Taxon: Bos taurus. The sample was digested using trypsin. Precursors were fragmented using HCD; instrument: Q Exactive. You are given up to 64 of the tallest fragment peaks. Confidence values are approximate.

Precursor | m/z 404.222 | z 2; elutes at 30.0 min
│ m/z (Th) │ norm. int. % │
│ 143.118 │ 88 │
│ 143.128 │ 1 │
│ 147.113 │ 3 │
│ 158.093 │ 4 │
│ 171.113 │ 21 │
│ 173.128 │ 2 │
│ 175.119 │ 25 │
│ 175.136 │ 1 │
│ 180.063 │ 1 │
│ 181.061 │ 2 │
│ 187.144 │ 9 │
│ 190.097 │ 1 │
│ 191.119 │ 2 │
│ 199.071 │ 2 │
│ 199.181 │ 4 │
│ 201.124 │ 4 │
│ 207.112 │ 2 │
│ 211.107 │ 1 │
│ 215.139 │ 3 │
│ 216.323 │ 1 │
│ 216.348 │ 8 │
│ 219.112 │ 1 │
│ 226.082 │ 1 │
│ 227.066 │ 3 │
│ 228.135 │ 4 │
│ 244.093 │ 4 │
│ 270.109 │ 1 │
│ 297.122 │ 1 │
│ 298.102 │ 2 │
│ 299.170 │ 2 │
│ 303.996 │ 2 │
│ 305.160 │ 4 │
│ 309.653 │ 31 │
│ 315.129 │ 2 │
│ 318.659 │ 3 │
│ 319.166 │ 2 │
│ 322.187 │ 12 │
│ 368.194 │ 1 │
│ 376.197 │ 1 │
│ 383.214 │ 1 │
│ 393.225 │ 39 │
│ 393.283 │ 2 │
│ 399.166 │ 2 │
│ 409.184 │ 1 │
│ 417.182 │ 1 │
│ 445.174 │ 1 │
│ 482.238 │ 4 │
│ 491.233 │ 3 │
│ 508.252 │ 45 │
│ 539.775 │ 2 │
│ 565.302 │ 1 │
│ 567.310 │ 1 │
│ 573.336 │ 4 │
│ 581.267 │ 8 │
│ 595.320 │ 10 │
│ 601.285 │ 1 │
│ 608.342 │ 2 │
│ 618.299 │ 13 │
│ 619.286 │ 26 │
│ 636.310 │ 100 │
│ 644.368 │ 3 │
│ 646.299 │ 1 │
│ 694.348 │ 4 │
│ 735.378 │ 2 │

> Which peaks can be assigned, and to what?
y_1 +R 175.119; y_2 +F 322.187; y_4 +EG 508.252; y_6 +SV 694.348; b_2 +LS 201.124; y_1-NH3 158.093; y_2-NH3 305.160; a_2 173.128

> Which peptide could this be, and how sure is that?
LSVEGFR
Confidence: strong, 95%
Alternative assignments: none in contention
Apparently also in the isolation window: AVQDAFR (2+), giving b_2 171.113; b_3 299.170; y_3 393.225; y_5 636.310; y_6 735.378